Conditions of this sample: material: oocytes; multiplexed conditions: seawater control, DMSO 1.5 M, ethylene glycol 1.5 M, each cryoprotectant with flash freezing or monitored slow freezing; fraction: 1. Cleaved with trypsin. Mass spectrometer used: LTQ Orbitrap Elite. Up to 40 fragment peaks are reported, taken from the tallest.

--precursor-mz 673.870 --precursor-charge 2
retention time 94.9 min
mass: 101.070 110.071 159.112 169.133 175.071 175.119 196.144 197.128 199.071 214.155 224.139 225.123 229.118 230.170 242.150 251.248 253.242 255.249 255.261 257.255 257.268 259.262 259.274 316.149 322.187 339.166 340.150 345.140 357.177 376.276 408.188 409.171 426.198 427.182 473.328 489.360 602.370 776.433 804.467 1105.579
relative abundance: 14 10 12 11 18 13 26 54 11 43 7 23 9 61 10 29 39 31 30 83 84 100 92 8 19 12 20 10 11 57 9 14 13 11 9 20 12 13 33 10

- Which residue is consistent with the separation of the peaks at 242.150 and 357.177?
  Taking the difference yields 115.027, in agreement with aspartate (D), residue mass 115.027.

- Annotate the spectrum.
  376.276: y1, 489.360: y2, 804.467: y5, 242.150: b2, 357.177: b3, 224.139: b2-H2O, 225.123: b2-NH3, 339.166: b3-H2O, 340.150: b3-NH3, 426.198: b4-H2O, 427.182: b4-NH3, 101.070: a1, 214.155: a2, 316.149: int. LDS, 230.170: cleaved tag

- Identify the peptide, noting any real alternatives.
  QLDSVEGELK[+229.1629] (99%)

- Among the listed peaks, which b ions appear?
  b2 and b3.